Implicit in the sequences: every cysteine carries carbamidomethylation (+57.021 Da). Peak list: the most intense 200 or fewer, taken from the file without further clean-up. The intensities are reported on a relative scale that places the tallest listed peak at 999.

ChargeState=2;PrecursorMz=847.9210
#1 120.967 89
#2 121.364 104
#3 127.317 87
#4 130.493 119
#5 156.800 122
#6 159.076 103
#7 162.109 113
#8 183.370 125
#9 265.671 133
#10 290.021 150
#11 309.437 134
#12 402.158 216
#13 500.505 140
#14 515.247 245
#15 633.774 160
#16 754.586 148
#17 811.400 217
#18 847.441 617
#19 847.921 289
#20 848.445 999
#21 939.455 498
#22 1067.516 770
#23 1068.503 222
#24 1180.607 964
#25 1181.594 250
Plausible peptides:
* ASENIIQQSKEEYR, 0.90
Modifications: none | Precursor mass error: +0.2 ppm | Matched intensity: 47% | Bonds covered: 6 of 13 | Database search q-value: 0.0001 | From protein: Polypeptide N-acetylgalactosaminyltransferase (LOC113507745, A0A7E5X012) | Observed mass: 1693.827 Da | Residues the ladder does not order: A1-S2, E3-N4, S9-R14
Assigned peaks: b2 (159.08); b4 (402.16); b5 (515.25); y6 (811.40); p^2+ (847.92); y7 (939.46); y8 (1067.52); y9 (1180.61)

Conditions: Species listed for the study: Spodoptera frugiperda and Trichoplusia ni. Experimental condition: strain: High Five; material: cells; extract: tryptic peptides, high pH reversed-phase prefractionated; method: MaxQuant Andromeda peak list, HCD FTMS. Peptides were generated by digestion with trypsin. Fragment m/z values are singly charged equivalents where a charge could be assigned, and as recorded otherwise.